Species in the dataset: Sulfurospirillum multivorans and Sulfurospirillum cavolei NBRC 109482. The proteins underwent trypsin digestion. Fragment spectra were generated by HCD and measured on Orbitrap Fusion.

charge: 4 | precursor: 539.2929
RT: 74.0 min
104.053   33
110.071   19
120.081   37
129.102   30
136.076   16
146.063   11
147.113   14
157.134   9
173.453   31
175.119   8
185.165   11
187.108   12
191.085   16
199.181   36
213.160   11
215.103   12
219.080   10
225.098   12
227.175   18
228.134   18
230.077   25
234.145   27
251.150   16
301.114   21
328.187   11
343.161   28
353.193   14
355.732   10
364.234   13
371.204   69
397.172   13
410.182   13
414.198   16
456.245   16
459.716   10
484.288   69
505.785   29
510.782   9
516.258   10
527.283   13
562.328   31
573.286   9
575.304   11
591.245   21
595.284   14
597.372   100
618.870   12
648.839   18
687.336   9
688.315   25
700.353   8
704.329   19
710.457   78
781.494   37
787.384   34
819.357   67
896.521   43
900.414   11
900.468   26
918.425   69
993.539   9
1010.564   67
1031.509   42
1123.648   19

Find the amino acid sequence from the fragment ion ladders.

The precursor's neutral mass is 2153.142 Da, given m/z 539.2929 and charge 4+.

y ladder, read from the C-terminal end, beginning with water plus a proton (19.018):
y1 147.113: +128.095 = K
y2 234.145: +87.032 = S
y3 371.204: +137.059 = H
y4 484.288: +113.084 = L/I
y5 597.372: +113.084 = L/I
y6 710.457: +113.085 = L/I
y7 781.494: +71.037 = A
y8 896.521: +115.027 = D
y9 1010.564: +114.043 = N
y10 1123.648: +113.084 = L/I
Beyond the last y ion, up to the whole peptide (MH+): 1030.50 = residues left unassigned

b ladder, read from the N-terminal end, beginning with a proton (1.007):
b2 219.080: +218.073 = a gap, perhaps A + M(+15.99), or M + S
b(n) 591.245: +372.165 = tentatively W + W
b(n) 704.329: +113.084 = L/I
b(n) 819.357: +115.028 = D
b(n) 918.425: +99.068 = V
b(n) 1031.509: +113.084 = L/I

These steps get as far as (218.073 Da)(372.165 Da)LDVLLNDALLLHSK, leaving the gaps open. L = Leu or Ile.

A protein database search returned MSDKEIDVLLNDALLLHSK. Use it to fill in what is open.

Gap 218.073 -> MS (218.073)
Gap 372.165 -> DKE (372.164)
The whole peptide comes to 2153.140 Da, against 2153.142 measured.

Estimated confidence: very strong, 99%
Ion assignments:
597.372  y5
710.457  y6
371.204  y3
484.288  y4
918.425  b8
1010.564  y9
819.357  b7
896.521  y8
1031.509  b9
781.494  y7
199.181  internal LL-CO
104.053  immonium M
562.328  y10(2+)
129.102  y1-H2O
505.785  y9(2+)
343.161  internal LND
234.145  y2
230.077  internal ND
591.245  b5
301.114  internal NDA
1123.648  y10
704.329  b6
110.071  immonium H
227.175  internal LL
228.134  internal LN
414.198  internal LNDA
456.245  internal LLND
251.150  internal LH
191.085  a2
147.113  y1
353.193  y3-H2O
410.182  b7(2+)
364.234  internal LLH
618.870  y11(2+)
225.098  internal HS
187.108  internal DV-CO
215.103  internal DV
185.165  internal VL-CO
328.187  internal IDV
213.160  internal VL
900.414  b8-H2O
516.258  b9(2+)
355.732  y6(2+)
459.716  b8(2+)
219.080  b2
993.539  y9-NH3
687.336  b12(2+)